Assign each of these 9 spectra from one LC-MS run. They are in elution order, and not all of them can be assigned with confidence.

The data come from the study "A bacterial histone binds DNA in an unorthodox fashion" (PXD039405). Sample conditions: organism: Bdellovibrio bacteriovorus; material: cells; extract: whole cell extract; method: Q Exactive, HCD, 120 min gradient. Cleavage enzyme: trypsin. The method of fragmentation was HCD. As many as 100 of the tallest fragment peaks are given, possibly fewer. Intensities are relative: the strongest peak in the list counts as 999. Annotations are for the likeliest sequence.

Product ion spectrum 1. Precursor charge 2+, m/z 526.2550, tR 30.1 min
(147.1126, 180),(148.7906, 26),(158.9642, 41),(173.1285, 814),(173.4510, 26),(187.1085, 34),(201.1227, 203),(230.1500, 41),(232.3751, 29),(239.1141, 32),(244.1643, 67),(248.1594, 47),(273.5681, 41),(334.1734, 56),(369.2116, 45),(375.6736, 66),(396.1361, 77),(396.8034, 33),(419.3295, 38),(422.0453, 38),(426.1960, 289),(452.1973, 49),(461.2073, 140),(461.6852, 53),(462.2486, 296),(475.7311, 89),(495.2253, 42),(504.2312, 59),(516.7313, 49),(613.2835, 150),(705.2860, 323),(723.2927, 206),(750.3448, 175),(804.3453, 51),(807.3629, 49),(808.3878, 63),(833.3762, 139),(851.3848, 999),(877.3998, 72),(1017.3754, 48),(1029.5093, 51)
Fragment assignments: 147.1126 [y1]; 173.1285 [a2]; 201.1227 [b2]; 230.1500 [y2-18]; 239.1141 [int(TH)]; 248.1594 [y2]; 375.6736 [y6^2]; 426.1960 [y7^2]; 462.2486 [y4]; 475.7311 [y8^2]; 613.2835 [y5]; 705.2860 [b6]; 750.3448 [y6]; 804.3453 [b7]; 833.3762 [y7-18]; 851.3848 [y7]
Likeliest peptide: TVTHEDVTK and a sodium ion in place of a proton (+21.982 Da), position not fixed by the fragments
Confidence in the match: 90%
Species: Bdellovibrio bacteriovorus

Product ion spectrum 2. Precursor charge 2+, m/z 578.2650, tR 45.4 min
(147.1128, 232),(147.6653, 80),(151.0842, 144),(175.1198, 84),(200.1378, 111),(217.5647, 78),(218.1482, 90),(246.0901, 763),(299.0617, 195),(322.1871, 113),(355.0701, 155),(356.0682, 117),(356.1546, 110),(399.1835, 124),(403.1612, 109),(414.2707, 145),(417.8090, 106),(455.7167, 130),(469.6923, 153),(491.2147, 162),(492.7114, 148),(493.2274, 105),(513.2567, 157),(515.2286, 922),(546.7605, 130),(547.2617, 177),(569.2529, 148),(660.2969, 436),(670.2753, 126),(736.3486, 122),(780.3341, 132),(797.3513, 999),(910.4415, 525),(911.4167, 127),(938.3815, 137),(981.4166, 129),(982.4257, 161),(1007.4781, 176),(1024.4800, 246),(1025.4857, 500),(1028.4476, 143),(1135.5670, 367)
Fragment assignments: 147.1128 [y1]; 200.1378 [y2-18]; 218.1482 [y2]; 246.0901 [b2]; 399.1835 [y6^2]; 455.7167 [y7^2]; 469.6923 [b7^2]; 569.2529 [precursor-18^2]; 660.2969 [y5]; 780.3341 [y6-17]; 797.3513 [y6]; 910.4415 [y7]; 938.3815 [b7]; 1024.4800 [y8]
Likeliest peptide: MNIHEYQAK plus a sodium ion in place of a proton (+21.982 Da), site not determined
Confidence in the match: 90%

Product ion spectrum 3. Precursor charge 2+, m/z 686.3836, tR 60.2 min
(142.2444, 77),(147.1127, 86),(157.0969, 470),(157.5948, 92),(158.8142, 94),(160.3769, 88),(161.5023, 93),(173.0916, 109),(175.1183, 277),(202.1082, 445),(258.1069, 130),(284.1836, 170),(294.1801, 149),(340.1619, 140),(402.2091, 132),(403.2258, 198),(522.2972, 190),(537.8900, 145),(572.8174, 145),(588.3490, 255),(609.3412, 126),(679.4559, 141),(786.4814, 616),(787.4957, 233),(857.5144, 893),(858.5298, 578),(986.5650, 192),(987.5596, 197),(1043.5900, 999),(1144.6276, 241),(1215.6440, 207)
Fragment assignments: 157.0969 [b2]; 173.0916 [int(AT)]; 175.1183 [y1]; 258.1069 [int(GEA)]; 403.2258 [y3]; 522.2972 [y9^2]; 572.8174 [y10^2]; 588.3490 [y4]; 786.4814 [y6]; 857.5144 [y7]; 986.5650 [y8]; 987.5596 [y8 isotope]; 1043.5900 [y9]; 1144.6276 [y10]
Likeliest peptide: GVATGEAVVK(cam)IDR
Confidence in the match: 75%
Runners-up: something unlisted [25%]

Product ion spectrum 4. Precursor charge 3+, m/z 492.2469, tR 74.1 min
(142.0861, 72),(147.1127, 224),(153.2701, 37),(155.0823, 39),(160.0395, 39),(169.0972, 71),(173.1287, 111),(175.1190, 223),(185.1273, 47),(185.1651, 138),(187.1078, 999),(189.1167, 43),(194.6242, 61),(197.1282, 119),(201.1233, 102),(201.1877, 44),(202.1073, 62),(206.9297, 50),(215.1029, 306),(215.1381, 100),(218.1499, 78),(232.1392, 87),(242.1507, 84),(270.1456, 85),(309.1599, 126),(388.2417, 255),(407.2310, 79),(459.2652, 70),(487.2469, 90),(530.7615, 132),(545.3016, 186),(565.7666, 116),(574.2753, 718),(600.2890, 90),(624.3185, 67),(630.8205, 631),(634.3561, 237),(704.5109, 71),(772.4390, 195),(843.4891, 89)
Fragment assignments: 173.1287 [int(IS-28)]; 175.1190 [y1]; 187.1078 [a2]; 194.6242 [y3^2]; 201.1233 [int(IS)]; 215.1029 [b2]; 242.1507 [int(LQ)]; 309.1599 [y5^2]; 388.2417 [y3]; 487.2469 [y8^2]; 530.7615 [y9^2]; 565.7666 [y10-17^2]; 574.2753 [y10^2]; 600.2890 [y5-17]; 630.8205 [y11^2]
Likeliest peptide: DVISSLQDNN(deam)GRR
Confidence in the match: 98%
Cleavages seen: 7 of 12; Order not shown by the fragments: D1-V2, L6-D8, N9-N10, G11-R12

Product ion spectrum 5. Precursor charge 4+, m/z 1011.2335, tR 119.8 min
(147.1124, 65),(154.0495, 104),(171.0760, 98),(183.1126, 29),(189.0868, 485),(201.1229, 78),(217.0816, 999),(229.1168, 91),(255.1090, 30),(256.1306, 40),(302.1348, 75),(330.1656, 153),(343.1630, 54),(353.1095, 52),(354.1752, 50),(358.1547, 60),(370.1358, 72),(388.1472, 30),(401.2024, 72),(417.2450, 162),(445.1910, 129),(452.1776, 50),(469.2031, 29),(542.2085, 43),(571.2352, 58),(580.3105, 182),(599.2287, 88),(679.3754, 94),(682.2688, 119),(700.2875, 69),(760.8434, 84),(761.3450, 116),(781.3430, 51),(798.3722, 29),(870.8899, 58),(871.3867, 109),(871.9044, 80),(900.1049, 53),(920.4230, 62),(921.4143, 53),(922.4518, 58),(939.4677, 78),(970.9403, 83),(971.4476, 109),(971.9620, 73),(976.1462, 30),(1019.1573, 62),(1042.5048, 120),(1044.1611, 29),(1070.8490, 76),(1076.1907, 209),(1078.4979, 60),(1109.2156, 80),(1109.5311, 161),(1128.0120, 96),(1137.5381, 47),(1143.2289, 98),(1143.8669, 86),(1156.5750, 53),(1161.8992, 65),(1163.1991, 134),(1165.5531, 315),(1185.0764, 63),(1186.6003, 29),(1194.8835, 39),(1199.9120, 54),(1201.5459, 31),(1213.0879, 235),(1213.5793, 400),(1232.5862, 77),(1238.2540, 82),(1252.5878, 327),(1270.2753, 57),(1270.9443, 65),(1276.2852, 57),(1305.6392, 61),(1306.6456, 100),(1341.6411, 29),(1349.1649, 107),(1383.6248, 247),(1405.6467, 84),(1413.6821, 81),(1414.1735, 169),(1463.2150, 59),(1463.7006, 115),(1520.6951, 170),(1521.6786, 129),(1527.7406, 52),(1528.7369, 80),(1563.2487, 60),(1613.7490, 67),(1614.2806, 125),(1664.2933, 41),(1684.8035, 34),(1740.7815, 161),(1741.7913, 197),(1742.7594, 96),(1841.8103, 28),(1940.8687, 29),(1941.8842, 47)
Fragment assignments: 147.1124 [y1]; 183.1126 [int(TV-18)]; 189.0868 [a2]; 201.1229 [int(TV)]; 217.0816 [b2]; 229.1168 [int(LD)]; 302.1348 [int(TAE)]; 330.1656 [b3]; 343.1630 [int(LDN)]; 388.1472 [int(DNGT)]; 401.2024 [int(VTAE)]; 417.2450 [y4]; 445.1910 [b4]; 542.2085 [b5-17]; 580.3105 [y5]; 599.2287 [b6-17]; 679.3754 [y6]; 700.2875 [b7-17]; 760.8434 [y13^2]; 761.3450 [y13^2 isotope]; 798.3722 [b8-18]; 870.8899 [y15^2]; 871.3867 [y15^2 isotope]; 920.4230 [y16^2]; 922.4518 [y8-17]; 939.4677 [y8]; 970.9403 [y17^2]; 971.4476 [b10-17]; 1042.5048 [y28^3]; 1076.1907 [y29^3]; 1109.2156 [y30^3]; 1128.0120 [y20^2]; 1161.8992 [y32^3]; 1165.5531 [y10]; 1199.9120 [y33^3]; 1213.0879 [y22^2]; 1213.5793 [y22^2 isotope]; 1238.2540 [y34^3]; 1252.5878 [y11]; 1305.6392 [y23^2]; 1349.1649 [y24^2]; 1383.6248 [y12]; 1413.6821 [y25^2]; 1414.1735 [y25^2 isotope]; 1463.2150 [y26^2]; 1520.6951 [y13]; 1527.7406 [y27^2]; 1563.2487 [y28^2]; 1613.7490 [y29^2]; 1740.7815 [y15]; 1741.7913 [y15 isotope]; 1940.8687 [y17]; 1941.8842 [y17 isotope]
Likeliest peptide: SELDNGTVTAEVESK(cam)GLTNVTVGYHMSPEMEVYGNVK
Confidence in the match: 75%
Runners-up: something unlisted [25%]

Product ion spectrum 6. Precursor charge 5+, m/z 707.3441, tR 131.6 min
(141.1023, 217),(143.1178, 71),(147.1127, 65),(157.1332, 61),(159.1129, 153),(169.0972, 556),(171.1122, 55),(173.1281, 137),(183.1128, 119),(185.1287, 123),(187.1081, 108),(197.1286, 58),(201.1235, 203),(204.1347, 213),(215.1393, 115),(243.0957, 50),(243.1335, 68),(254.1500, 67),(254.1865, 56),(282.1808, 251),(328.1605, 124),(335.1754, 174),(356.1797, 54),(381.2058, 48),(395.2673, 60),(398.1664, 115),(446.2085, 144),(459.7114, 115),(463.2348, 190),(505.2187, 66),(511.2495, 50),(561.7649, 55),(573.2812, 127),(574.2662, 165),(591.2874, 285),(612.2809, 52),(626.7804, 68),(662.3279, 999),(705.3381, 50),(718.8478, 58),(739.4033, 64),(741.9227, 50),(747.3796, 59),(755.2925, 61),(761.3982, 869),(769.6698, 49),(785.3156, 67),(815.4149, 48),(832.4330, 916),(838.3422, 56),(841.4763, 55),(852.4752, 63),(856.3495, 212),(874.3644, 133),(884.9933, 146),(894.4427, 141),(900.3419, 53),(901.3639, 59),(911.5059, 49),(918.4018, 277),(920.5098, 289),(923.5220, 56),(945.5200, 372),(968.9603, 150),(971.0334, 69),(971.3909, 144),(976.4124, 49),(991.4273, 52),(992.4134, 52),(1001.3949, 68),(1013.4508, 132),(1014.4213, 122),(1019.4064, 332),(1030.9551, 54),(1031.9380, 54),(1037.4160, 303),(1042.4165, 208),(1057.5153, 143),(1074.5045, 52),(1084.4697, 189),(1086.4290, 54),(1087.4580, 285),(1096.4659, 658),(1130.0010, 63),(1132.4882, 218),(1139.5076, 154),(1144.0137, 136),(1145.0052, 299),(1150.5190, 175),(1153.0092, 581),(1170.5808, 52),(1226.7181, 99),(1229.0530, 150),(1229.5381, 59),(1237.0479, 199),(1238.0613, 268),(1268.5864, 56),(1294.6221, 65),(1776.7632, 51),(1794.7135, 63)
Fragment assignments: 141.1023 [int(PA-28)]; 143.1178 [int(AV-28)]; 147.1127 [y1]; 157.1332 [int(LA-28)]; 169.0972 [int(PA)]; 171.1122 [int(AV)]; 185.1287 [int(LA)]; 187.1081 [y2-17]; 204.1347 [y2]; 215.1393 [a2]; 243.1335 [b2]; 282.1808 [int(IPA)]; 328.1605 [int(AQQ)]; 335.1754 [y3]; 381.2058 [y7^2]; 395.2673 [int(IPAI)]; 398.1664 [int(PADN)]; 446.2085 [y4-17]; 463.2348 [y4]; 511.2495 [int(PADNI)]; 574.2662 [y5-17]; 591.2874 [y5]; 662.3279 [y6]; 755.2925 [b6-18]; 761.3982 [y7]; 815.4149 [y8-17]; 832.4330 [y8]; 856.3495 [b7-18]; 874.3644 [b7]; 945.5200 [y9]; 1019.4064 [b8-18]; 1037.4160 [b8]; 1087.4580 [b19-18^2]; 1096.4659 [b19^2]; 1132.4882 [b9-18]; 1144.0137 [b20-18^2]; 1150.5190 [b9]; 1153.0092 [b20^2]; 1237.0479 [b22^2]; 1776.7632 [b15-18]
Likeliest peptide: ELDYHDTYLAADYSHPADNIPAILAVAQQMGK as its M+2 isotope
Confidence in the match: 99%
Cleavages seen: 16 of 31; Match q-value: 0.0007; Species: Bdellovibrio bacteriovorus; Order not shown by the fragments: E1-L2, D3-T7, A10-N19, P21-A22

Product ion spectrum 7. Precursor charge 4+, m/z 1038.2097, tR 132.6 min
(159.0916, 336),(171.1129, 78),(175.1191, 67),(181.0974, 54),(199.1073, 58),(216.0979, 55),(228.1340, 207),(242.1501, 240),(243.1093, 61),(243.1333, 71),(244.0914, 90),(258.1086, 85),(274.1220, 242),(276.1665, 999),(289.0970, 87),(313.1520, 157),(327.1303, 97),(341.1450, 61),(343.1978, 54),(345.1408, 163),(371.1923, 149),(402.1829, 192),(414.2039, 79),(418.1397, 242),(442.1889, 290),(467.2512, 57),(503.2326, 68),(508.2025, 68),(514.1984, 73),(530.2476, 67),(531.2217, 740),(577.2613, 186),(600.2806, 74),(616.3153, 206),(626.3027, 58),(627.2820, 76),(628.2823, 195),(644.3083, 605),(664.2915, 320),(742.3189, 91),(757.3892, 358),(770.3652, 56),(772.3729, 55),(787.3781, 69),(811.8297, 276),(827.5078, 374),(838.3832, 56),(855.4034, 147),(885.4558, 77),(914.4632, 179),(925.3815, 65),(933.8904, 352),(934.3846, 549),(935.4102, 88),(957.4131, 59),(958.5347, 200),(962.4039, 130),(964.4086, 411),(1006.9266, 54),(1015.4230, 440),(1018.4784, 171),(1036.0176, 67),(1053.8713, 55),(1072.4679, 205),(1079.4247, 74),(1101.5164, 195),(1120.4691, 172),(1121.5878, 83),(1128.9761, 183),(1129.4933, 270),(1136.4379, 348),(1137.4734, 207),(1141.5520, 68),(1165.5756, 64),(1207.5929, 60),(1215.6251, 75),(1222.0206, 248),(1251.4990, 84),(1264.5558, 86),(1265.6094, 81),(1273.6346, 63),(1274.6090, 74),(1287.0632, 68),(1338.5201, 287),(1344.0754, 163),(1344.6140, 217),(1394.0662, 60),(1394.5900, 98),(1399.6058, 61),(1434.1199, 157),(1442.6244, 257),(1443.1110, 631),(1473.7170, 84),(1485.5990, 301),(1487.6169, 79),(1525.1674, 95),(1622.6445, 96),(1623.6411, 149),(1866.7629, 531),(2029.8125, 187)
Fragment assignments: 159.0916 [imm W]; 171.1129 [int(PT-28)]; 175.1191 [y1]; 181.0974 [int(PT-18)]; 199.1073 [int(PT)]; 216.0979 [int(TN)]; 228.1340 [int(NI)]; 242.1501 [int(IQ)]; 243.1333 [int(EI)]; 244.0914 [int(NE)]; 258.1086 [int(QE)]; 274.1220 [b2]; 276.1665 [y2]; 289.0970 [int(C(cam)Q)]; 313.1520 [int(PTN)]; 327.1303 [int(QTD-18)]; 343.1978 [int(IQT)]; 345.1408 [int(QTD)]; 371.1923 [int(QEI)]; 402.1829 [b3]; 418.1397 [int(C(cam)QE)]; 508.2025 [int(QTDY)]; 514.1984 [b4-17]; 531.2217 [b4]; 577.2613 [y5]; 616.3153 [a5]; 626.3027 [b5-18]; 627.2820 [b5-17]; 628.2823 [b5-17 isotope]; 644.3083 [b5]; 664.2915 [y6]; 742.3189 [int(PTNEWN)]; 757.3892 [b6]; 811.8297 [y14^2]; 885.4558 [b7]; 925.3815 [y16-17^2]; 933.8904 [y16^2]; 934.3846 [y16^2 isotope]; 964.4086 [y8]; 1015.4230 [y17^2]; 1079.4247 [y9]; 1101.5164 [b9]; 1120.4691 [y19-17^2]; 1128.9761 [y19^2]; 1136.4379 [y10]; 1222.0206 [y20^2]; 1251.4990 [y11]; 1338.5201 [y12]; 1344.6140 [b11-17]; 1394.0662 [y23^2]; 1434.1199 [y24-17^2]; 1442.6244 [y24^2]; 1485.5990 [y13]; 1622.6445 [y14]; 1623.6411 [y27-17^2]; 1866.7629 [y16]; 2029.8125 [y17]
Likeliest peptide: LC(cam)QEIIQTDYPTNEWNIYPFHFSDGDNWSGEDTR as its M+2 isotope
Confidence in the match: 75%
Runners-up: LC(cam)QEIIQTDYPTN(deam)EWNIYPFHFSDGDNWSGEDTR as its M+1 isotope [20%]
Species: Bdellovibrio bacteriovorus

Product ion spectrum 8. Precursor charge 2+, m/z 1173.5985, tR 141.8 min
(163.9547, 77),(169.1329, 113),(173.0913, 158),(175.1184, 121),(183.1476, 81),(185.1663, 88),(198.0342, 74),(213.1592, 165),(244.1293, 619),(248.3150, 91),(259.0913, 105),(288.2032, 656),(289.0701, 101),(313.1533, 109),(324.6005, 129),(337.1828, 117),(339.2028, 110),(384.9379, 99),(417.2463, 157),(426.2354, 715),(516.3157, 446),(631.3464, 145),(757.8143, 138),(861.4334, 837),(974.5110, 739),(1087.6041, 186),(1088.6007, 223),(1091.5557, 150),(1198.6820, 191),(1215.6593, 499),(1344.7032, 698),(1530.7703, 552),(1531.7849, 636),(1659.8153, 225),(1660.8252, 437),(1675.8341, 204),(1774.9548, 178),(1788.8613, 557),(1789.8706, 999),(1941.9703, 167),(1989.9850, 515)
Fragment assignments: 173.0913 [b2]; 175.1184 [y1]; 244.1293 [b3]; 259.0913 [int(EE)]; 288.2032 [y2]; 339.2028 [b4-18]; 417.2463 [y3]; 426.2354 [b5-18]; 516.3157 [y4]; 631.3464 [y5]; 861.4334 [y7]; 974.5110 [y8]; 1087.6041 [y9]; 1088.6007 [y9 isotope]; 1215.6593 [y10]; 1344.7032 [y11]; 1530.7703 [y12]; 1531.7849 [y12 isotope]; 1659.8153 [y13]; 1660.8252 [y13 isotope]; 1788.8613 [y14]; 1789.8706 [y14 isotope]
Likeliest peptide: TAALSIEEWEQLITEDVEIR as its M+1 isotope
Confidence in the match: 99%
Cleavages seen: 15 of 19; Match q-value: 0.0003; Species: Bdellovibrio bacteriovorus; Order not shown by the fragments: T1-A2, L4-I6, T14-E15

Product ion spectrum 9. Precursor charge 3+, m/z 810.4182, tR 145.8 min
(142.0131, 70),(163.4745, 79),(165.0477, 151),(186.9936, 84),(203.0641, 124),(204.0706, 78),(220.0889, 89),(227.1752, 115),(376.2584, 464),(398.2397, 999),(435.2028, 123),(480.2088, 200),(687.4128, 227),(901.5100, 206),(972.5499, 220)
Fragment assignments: 227.1752 [b2]; 687.4128 [y6]; 901.5100 [y8]; 972.5499 [y9]
Likeliest peptide: LLVEYGFNYDELADVLTNALR as its M+1 isotope
Confidence in the match: 60%
Runners-up: something unlisted [40%]